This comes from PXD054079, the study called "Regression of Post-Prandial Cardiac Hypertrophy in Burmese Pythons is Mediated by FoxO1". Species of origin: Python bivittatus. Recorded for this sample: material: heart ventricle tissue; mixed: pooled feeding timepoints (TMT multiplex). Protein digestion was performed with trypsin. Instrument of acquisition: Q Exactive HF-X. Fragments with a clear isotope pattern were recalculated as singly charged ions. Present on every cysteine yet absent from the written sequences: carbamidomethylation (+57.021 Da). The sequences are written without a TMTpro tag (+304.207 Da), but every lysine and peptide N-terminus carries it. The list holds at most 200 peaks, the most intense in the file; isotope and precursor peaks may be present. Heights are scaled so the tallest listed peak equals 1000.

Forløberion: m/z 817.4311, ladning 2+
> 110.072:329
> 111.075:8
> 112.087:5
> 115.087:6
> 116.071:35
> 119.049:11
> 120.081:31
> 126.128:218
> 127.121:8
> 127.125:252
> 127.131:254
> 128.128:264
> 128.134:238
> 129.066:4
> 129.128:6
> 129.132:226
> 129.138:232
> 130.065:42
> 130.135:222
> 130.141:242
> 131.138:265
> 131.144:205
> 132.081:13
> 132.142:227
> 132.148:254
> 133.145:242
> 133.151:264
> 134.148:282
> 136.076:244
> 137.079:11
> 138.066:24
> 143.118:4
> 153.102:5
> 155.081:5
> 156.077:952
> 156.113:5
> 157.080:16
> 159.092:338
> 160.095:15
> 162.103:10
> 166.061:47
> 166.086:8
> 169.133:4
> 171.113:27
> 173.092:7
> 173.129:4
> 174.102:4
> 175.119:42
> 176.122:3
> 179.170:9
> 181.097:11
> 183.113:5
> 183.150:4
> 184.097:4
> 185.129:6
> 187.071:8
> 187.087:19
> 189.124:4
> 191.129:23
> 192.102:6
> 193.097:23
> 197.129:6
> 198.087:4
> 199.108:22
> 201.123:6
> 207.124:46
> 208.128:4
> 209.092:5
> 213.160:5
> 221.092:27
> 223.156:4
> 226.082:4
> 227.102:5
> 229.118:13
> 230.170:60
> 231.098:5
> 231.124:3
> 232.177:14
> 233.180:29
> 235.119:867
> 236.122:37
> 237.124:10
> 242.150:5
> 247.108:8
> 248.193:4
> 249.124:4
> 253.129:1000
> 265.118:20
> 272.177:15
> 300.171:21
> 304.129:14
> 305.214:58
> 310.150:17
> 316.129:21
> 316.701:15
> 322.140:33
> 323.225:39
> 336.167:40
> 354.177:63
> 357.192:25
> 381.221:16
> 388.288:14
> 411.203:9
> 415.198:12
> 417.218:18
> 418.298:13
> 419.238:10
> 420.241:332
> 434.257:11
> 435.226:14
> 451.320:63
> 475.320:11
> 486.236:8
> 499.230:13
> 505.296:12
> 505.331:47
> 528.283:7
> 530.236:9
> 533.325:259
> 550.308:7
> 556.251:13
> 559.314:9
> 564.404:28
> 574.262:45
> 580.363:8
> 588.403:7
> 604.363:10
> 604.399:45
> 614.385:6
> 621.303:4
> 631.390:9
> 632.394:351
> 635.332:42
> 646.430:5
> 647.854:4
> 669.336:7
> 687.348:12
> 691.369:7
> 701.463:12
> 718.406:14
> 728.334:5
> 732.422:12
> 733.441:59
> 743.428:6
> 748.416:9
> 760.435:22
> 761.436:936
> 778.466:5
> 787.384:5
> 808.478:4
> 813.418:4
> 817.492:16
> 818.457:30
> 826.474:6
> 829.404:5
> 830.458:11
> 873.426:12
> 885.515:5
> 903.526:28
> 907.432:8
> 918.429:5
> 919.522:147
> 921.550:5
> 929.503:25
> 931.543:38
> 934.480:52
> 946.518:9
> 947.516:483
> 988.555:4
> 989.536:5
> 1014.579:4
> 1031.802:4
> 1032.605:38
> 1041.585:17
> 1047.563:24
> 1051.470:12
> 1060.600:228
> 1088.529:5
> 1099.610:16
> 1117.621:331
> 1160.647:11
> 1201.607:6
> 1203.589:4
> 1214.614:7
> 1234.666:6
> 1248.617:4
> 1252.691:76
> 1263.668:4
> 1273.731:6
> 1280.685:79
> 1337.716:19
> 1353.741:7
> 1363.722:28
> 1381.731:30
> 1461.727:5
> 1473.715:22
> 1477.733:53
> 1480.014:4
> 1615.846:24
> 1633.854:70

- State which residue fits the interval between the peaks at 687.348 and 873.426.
  Subtraction gives 186.078, which matches the residue mass of tryptophan (W) (186.079).

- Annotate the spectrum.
  110.072 Imm-H, 111.075 Imm-H 13C, 126.128 tag reporter, 127.121 tag reporter, 127.125 tag reporter, 127.131 tag reporter, 128.128 tag reporter, 128.134 tag reporter, 129.128 tag reporter, 129.132 tag reporter, 129.138 tag reporter, 130.135 tag reporter, 130.141 tag reporter, 131.138 tag reporter, 131.144 tag reporter, 132.142 tag reporter, 132.148 tag reporter, 133.145 tag reporter, 133.151 tag reporter, 134.148 tag reporter, 136.076 Imm-Y, 137.079 Imm-Y 13C, 138.066 y1-H2O, 143.118 LG-CO internal, 156.077 y1, 157.080 y1 13C, 159.092 Imm-W, 160.095 Imm-W 13C, 171.113 LG internal, 181.097 TP-H2O internal, 193.097 GY-CO internal, 199.108 TP internal, 201.123 VE-CO internal, 213.160 IV internal, 221.092 GY internal, 229.118 VE internal, 235.119 y2-H2O, 236.122 y2-H2O 13C, 237.124 YT-CO internal, 247.108 YT-H2O internal, 253.129 y2, 265.118 YT internal, 272.177 WL-CO internal, 300.171 WL internal, 304.129 GYT-H2O internal, 305.214 tag ion, 316.129 EW internal, 322.140 GYT internal, 336.167 y3-H2O, 354.177 y3, 357.192 WLG internal, 415.198 VEW internal, 420.241 b1, 435.226 LGYT internal, 486.236 EWLG internal, 499.230 y4-H2O, 505.331 a2, 528.283 IVEW internal, 533.325 b2, 556.251 y5-H2O, 574.262 y5, 604.399 a3, 614.385 b3-H2O, 632.394 b3, 669.336 y6-H2O, 687.348 y6, 733.441 a4, 743.428 b4-H2O, 761.436 b4, 873.426 y7, 919.522 a5, 929.503 b5-H2O, 947.516 b5, 1032.605 a6, 1060.600 b6, 1099.610 b7-H2O, 1117.621 b7, 1214.614 y10, 1252.691 a8, 1280.685 b8, 1353.741 a9, 1363.722 b9-H2O, 1381.731 b9, 1633.854 parent

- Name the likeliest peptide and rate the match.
  DIVEWLGYTPH (confident, 99%)

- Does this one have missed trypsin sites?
  No.

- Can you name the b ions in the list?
  b1, b2, b3, b4, b5, b6, b7, b8 and b9.

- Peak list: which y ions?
  y1, y2, y3, y5, y6, y7 and y10.